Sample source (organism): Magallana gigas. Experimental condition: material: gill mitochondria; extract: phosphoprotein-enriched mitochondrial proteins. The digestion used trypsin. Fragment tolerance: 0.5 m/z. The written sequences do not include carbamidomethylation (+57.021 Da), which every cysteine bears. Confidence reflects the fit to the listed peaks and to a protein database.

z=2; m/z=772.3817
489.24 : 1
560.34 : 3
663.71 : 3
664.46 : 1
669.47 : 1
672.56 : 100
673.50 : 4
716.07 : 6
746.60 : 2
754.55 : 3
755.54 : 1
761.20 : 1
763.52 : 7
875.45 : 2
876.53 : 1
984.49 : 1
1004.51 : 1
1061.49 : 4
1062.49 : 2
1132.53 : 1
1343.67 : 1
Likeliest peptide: ISPNAGEESVANIDK
Certainty: 99%
Alternatives: -
Calculated monoisotopic mass: 1542.7526 Da
Explained intensity: 85%
Bond coverage: 6 of 14
Marked peaks: 672.56 is y13²⁺, 763.52 is precursor-H2O²⁺, 716.07 is y14²⁺, 1061.49 is y10, 560.34 is y5, 746.60 is y7, 1062.49 is y10 isotope, 489.24 is y4, 984.49 is b10